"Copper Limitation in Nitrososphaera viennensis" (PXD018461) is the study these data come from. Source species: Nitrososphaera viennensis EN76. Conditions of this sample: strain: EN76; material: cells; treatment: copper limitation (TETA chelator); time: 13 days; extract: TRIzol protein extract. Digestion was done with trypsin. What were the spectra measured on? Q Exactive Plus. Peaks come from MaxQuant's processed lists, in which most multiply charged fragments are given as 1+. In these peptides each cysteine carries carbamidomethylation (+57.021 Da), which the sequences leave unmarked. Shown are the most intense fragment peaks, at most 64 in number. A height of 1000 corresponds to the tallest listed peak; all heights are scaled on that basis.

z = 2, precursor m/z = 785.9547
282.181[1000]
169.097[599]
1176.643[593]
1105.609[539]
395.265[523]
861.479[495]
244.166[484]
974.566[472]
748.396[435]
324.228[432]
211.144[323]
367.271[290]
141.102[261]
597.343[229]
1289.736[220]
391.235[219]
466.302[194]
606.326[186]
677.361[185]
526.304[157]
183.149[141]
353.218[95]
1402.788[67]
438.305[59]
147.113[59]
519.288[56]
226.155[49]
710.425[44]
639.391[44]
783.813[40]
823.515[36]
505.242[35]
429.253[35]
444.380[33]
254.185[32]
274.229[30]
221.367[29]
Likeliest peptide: APLIAMLLAASQFPK, probability 99%
Calculated mass: 1569.8953 Da; Error: -0.3 ppm; Share of listed intensity explained: 96%; Cleavages seen: 13 of 14; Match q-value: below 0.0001; Source protein: Putative [LysW]-lysine/[LysW]-ornithine hydrolase (lysK, A0A060HLK9); Location: 95-109; Precursor neutral mass: 1569.895 Da; Order not shown by the fragments: A1-P2
Peak identities: b3 282.181 | b2 169.097 | y11 1176.643 | y10 1105.609 | b4 395.265 | y8 861.479 | y2 244.166 | y9 974.566 | y7 748.396 | internal PLI 324.228 | internal PL 211.144 | a4 367.271 | a2 141.102 | b6 597.343 | y12 1289.736 | y3 391.235 | b5 466.302 | y5 606.326 | y6 677.361 | internal PLIAM 526.304 | internal PL-CO 183.149 | a5 438.305 | y1 147.113 | y4 519.288 | y2-H2O 226.155 | b7 710.425 | internal PLIAML 639.391 | b8 823.515 | internal LIAM 429.253 | a3 254.185